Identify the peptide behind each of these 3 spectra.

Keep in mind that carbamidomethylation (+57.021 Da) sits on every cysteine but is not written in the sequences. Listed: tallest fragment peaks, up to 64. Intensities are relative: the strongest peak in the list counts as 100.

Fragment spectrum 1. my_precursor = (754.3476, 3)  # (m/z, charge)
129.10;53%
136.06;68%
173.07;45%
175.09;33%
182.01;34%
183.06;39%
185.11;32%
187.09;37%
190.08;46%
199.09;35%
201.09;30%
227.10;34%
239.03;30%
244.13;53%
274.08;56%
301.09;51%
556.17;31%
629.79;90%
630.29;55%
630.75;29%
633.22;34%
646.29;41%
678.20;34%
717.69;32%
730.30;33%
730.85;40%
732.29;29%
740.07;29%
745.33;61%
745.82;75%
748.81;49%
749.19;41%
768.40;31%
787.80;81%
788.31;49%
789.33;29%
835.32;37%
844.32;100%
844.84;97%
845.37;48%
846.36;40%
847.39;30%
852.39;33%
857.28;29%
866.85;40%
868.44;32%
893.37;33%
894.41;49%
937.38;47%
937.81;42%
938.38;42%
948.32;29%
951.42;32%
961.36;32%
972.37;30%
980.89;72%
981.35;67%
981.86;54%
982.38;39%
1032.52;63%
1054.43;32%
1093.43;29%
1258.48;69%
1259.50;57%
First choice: DGQSWLDSNPEADAEEIKEK
Chance of being right: 0.99
Assignments:
129.10;53% [y1-H2O]
136.06;68% [unknown]
173.07;45% [b2]
175.09;33% [unknown]
182.01;34% [unknown]
183.06;39% [unknown]
185.11;32% [unknown]
187.09;37% [unknown]
190.08;46% [unknown]
199.09;35% [unknown]
201.09;30% [unknown]
227.10;34% [unknown]
239.03;30% [unknown]
244.13;53% [unknown]
274.08;56% [unknown]
301.09;51% [b3]
556.17;31% [unknown]
629.79;90% [y11++]
630.29;55% [unknown]
630.75;29% [unknown]
633.22;34% [unknown]
646.29;41% [y5]
678.20;34% [unknown]
717.69;32% [unknown]
730.30;33% [y13++]
730.85;40% [unknown]
732.29;29% [unknown]
740.07;29% [unknown]
745.33;61% [unknown]
745.82;75% [unknown]
748.81;49% [unknown]
749.19;41% [unknown]
768.40;31% [unknown]
787.80;81% [y14++]
788.31;49% [unknown]
789.33;29% [unknown]
835.32;37% [unknown]
844.32;100% [y15++]
844.84;97% [unknown]
845.37;48% [unknown]
846.36;40% [unknown]
847.39;30% [unknown]
852.39;33% [unknown]
857.28;29% [unknown]
866.85;40% [unknown]
868.44;32% [unknown]
893.37;33% [unknown]
894.41;49% [unknown]
937.38;47% [y16++]
937.81;42% [unknown]
938.38;42% [unknown]
948.32;29% [unknown]
951.42;32% [unknown]
961.36;32% [y8]
972.37;30% [unknown]
980.89;72% [y17++]
981.35;67% [unknown]
981.86;54% [unknown]
982.38;39% [unknown]
1032.52;63% [y9]
1054.43;32% [unknown]
1093.43;29% [unknown]
1258.48;69% [y11]
1259.50;57% [y11 isotope]

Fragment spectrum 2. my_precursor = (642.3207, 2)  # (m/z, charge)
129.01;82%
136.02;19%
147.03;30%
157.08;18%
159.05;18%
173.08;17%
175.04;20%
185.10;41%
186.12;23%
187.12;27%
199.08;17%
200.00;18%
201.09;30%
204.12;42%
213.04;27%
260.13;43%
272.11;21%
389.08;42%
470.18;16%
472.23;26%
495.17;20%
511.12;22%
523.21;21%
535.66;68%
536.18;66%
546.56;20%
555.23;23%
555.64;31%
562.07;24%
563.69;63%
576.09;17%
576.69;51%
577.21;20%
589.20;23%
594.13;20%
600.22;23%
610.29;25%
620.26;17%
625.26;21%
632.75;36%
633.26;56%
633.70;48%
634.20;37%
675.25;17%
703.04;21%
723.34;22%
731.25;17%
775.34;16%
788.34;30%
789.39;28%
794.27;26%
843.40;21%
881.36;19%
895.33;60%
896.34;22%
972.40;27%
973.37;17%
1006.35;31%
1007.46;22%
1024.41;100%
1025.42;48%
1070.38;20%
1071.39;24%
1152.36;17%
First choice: MKETAENYLGK
Chance of being right: 0.99
Assignments:
129.01;82% [y1-H2O]
136.02;19% [Imm-Y]
147.03;30% [y1]
157.08;18% [unknown]
159.05;18% [unknown]
173.08;17% [unknown]
175.04;20% [unknown]
185.10;41% [unknown]
186.12;23% [unknown]
187.12;27% [unknown]
199.08;17% [unknown]
200.00;18% [unknown]
201.09;30% [unknown]
204.12;42% [y2]
213.04;27% [unknown]
260.13;43% [b2]
272.11;21% [unknown]
389.08;42% [b3]
470.18;16% [unknown]
472.23;26% [b4-H2O]
495.17;20% [unknown]
511.12;22% [unknown]
523.21;21% [unknown]
535.66;68% [unknown]
536.18;66% [unknown]
546.56;20% [unknown]
555.23;23% [unknown]
555.64;31% [unknown]
562.07;24% [unknown]
563.69;63% [unknown]
576.09;17% [unknown]
576.69;51% [y10++]
577.21;20% [unknown]
589.20;23% [unknown]
594.13;20% [y5]
600.22;23% [unknown]
610.29;25% [unknown]
620.26;17% [unknown]
625.26;21% [unknown]
632.75;36% [unknown]
633.26;56% [precursor-H2O++]
633.70;48% [unknown]
634.20;37% [unknown]
675.25;17% [unknown]
703.04;21% [unknown]
723.34;22% [y6]
731.25;17% [unknown]
775.34;16% [unknown]
788.34;30% [unknown]
789.39;28% [unknown]
794.27;26% [y7]
843.40;21% [unknown]
881.36;19% [unknown]
895.33;60% [y8]
896.34;22% [y8 isotope]
972.40;27% [unknown]
973.37;17% [unknown]
1006.35;31% [unknown]
1007.46;22% [unknown]
1024.41;100% [y9]
1025.42;48% [y9 isotope]
1070.38;20% [unknown]
1071.39;24% [unknown]
1152.36;17% [unknown]

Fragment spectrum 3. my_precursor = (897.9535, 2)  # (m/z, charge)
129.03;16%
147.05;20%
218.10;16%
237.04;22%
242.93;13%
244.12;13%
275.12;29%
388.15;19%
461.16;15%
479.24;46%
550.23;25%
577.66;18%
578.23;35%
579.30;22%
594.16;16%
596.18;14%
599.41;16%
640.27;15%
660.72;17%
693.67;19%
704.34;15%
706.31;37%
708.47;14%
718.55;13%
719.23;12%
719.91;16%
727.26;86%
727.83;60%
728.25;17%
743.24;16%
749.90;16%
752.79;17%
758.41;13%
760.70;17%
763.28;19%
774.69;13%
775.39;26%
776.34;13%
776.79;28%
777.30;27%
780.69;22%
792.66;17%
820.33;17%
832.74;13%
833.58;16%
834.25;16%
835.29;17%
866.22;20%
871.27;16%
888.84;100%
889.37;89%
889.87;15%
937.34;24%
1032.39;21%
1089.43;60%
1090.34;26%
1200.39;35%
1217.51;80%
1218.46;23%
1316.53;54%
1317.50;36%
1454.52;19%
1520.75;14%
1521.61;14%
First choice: ELVHVQGGQCGNQIGAK
Chance of being right: 0.99
Assignments:
129.03;16% [y1-H2O]
147.05;20% [y1]
218.10;16% [y2]
237.04;22% [unknown]
242.93;13% [b2]
244.12;13% [unknown]
275.12;29% [y3]
388.15;19% [y4]
461.16;15% [b4-H2O]
479.24;46% [b4]
550.23;25% [a5]
577.66;18% [unknown]
578.23;35% [b5]
579.30;22% [unknown]
594.16;16% [unknown]
596.18;14% [unknown]
599.41;16% [unknown]
640.27;15% [b12++]
660.72;17% [unknown]
693.67;19% [unknown]
704.34;15% [b13++]
706.31;37% [b6]
708.47;14% [unknown]
718.55;13% [unknown]
719.23;12% [unknown]
719.91;16% [unknown]
727.26;86% [y14++]
727.83;60% [unknown]
728.25;17% [unknown]
743.24;16% [unknown]
749.90;16% [unknown]
752.79;17% [unknown]
758.41;13% [unknown]
760.70;17% [unknown]
763.28;19% [b7]
774.69;13% [unknown]
775.39;26% [unknown]
776.34;13% [unknown]
776.79;28% [y15++]
777.30;27% [unknown]
780.69;22% [unknown]
792.66;17% [unknown]
820.33;17% [b8]
832.74;13% [unknown]
833.58;16% [y16++]
834.25;16% [unknown]
835.29;17% [unknown]
866.22;20% [unknown]
871.27;16% [unknown]
888.84;100% [precursor-H2O++]
889.37;89% [unknown]
889.87;15% [unknown]
937.34;24% [unknown]
1032.39;21% [y10]
1089.43;60% [y11]
1090.34;26% [y11 isotope]
1200.39;35% [unknown]
1217.51;80% [y12]
1218.46;23% [y12 isotope]
1316.53;54% [y13]
1317.50;36% [y13 isotope]
1454.52;19% [unknown]
1520.75;14% [b14]
1521.61;14% [b14 isotope]

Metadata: Digestion: trypsin. Run on Orbitrap Fusion. Fragment m/z values are accurate only to about 0.5.